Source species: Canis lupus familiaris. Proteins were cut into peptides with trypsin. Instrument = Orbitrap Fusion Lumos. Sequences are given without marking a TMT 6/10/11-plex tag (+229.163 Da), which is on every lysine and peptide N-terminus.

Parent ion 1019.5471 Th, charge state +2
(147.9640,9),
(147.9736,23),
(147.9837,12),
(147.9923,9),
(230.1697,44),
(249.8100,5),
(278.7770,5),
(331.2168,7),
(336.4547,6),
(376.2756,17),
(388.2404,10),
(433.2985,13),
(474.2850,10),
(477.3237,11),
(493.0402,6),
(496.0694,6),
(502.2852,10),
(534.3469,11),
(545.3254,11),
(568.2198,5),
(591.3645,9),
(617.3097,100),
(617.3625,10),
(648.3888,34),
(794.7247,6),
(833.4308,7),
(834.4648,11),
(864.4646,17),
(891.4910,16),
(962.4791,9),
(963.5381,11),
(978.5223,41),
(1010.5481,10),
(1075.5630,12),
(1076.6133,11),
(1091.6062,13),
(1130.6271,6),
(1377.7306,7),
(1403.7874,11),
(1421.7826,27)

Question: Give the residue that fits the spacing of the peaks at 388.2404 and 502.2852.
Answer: The two peaks differ by 114.0448; this matches asparagine (N), residue mass 114.0429.

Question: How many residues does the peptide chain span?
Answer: 15 residues long.

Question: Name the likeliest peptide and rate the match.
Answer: TGNDPFTIVSENTGK
Conf.: almost certain

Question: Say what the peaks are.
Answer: 230.17 -> intact tag | 331.22 -> b1 | 376.28 -> y1 | 388.24 -> b2 | 433.30 -> y2 | 474.29 -> a3 | 502.29 -> b3 | 534.35 -> y3 | 617.31 -> b4 | 648.39 -> y4 | 864.46 -> y6 | 962.48 -> b7 | 963.54 -> y7 | 1010.55 -> precursor-H2O++ | 1075.56 -> b8 | 1076.61 -> y8 | 1403.79 -> y11-H2O | 1421.78 -> y11

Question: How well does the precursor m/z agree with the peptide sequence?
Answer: Error in ppm: +0.6 (calculated m/z 1019.5465).

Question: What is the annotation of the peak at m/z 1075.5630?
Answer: The peak at m/z 1075.5630 belongs to b8, i.e. the first 8 residues (TGNDPFTI), charge 1+.